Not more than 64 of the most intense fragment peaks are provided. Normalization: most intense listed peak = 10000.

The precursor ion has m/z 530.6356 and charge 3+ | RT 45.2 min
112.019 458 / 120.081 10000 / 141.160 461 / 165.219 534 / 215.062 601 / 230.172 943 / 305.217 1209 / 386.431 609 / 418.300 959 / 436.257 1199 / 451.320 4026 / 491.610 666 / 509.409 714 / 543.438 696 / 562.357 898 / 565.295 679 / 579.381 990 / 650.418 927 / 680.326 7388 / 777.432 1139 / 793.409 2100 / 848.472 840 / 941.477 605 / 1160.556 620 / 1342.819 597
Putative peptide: [TMTpro]-MEDIFAQK[TMTpro], probability 99%
Modified residues: a TMTpro tag on the N-terminus and a TMTpro tag on K8 | Theoretical neutral mass: 1588.8780 Da | Precursor error: +4.4 ppm | Matched intensity: 74% | Cleavages seen: 7 of 7 | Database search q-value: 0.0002 | Protein match: 1-phosphatidylinositol 3-phosphate 5-kinase (Pikfyve, Q9Z1T6) | Measured neutral mass: 1588.885 Da
Assignments:
  120.081 imm F
  305.217 tag ion
  436.257 b1
  451.320 y1
  562.357 y2-17
  565.295 b2
  579.381 y2
  650.418 y3
  680.326 b3
  793.409 b4

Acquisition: Origin (species): Mus musculus. The proteins were cleaved with trypsin. MS/MS acquired on Orbitrap Fusion Lumos.